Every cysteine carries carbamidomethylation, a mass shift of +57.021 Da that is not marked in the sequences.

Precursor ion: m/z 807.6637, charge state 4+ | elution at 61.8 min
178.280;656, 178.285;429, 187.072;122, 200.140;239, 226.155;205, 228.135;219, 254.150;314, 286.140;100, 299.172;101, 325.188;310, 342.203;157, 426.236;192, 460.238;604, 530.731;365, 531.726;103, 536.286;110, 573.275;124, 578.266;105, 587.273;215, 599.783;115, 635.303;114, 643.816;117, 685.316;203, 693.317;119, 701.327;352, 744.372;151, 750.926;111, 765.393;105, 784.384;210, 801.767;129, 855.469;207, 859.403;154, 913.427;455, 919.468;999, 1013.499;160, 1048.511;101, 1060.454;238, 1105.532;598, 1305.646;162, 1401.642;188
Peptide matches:
  NLATGNDVEVGEAVGIIAAQSIGEPGTQLTM[Oxidation]R, probability 90%
Calculated mass: 3226.6140 Da | Share of listed intensity explained: 38% | Cleavages seen: 9 of 31 | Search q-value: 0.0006 | Residues the ladder does not order: N1-L2, T4-V10, G11-Q20, S21-I22, P25-G26, T27-Q28, L29-R32
Fragment annotation: 200.140 a(2), 228.135 b(2), 286.140 EVG internal, 299.172 b(3), 460.238 y(8)++, 536.286 y(4), 765.393 y(6), 855.469 y(8)-CH4SO, 919.468 y(8), 1013.499 b(10), 1048.511 y(9), 1105.532 y(10), 1305.646 y(12)

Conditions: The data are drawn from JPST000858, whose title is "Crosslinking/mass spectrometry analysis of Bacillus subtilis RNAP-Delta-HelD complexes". Sample details: organism: Bacillus subtilis; material: purified RNA polymerase complex; genotype: RNAP from helD and rpoE (delta) deletion strain; treatment: delta and HelD added; extract: SEC-enriched crosslinked peptides; fraction: SEC fraction 5. Protein cleavage by trypsin. Instrument: Orbitrap Fusion Lumos.